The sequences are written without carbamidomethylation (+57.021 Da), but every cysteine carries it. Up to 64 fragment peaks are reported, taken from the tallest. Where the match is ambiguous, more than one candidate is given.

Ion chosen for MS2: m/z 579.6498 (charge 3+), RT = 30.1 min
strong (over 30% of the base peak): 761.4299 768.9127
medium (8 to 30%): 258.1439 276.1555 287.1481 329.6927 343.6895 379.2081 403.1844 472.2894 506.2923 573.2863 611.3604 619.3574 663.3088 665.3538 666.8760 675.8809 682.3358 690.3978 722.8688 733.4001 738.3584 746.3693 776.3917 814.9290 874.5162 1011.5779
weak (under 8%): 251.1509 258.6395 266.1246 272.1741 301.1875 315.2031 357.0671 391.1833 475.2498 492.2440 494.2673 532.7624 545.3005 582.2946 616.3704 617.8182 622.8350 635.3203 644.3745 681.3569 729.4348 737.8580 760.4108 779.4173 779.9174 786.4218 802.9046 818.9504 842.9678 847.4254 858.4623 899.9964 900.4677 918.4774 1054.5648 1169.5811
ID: TVADEPLHLAAFPLSR
Match confidence: 0.99
Molecular formula: C79H125N21O23; Mass error: +1.1 ppm; Intensity explained: 43%; Protein match: Uncharacterized protein (MXAN_0377, Q1DFC2); Location: 39-54; Precursor neutral mass: 1735.928 Da
Fragment matches: 251.1509 (int LH) | 472.2894 (y4+) | 506.2923 (y9++) | 611.3604 (y11++) | 619.3574 (y5+) | 666.8760 (y12-H2O++) | 675.8809 (y12++) | 690.3978 (y6+) | 733.4001 (y13++) | 761.4299 (y7+) | 768.9127 (y14++) | 874.5162 (y8+) | 1011.5779 (y9+)

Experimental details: Taxonomy: Myxococcus xanthus DK 1622. Conditions of this sample: strain: DK1622 background; material: cells. Proteolytic enzyme: trypsin. Note that the data were acquired on Orbitrap Exploris 480 with HCD fragmentation.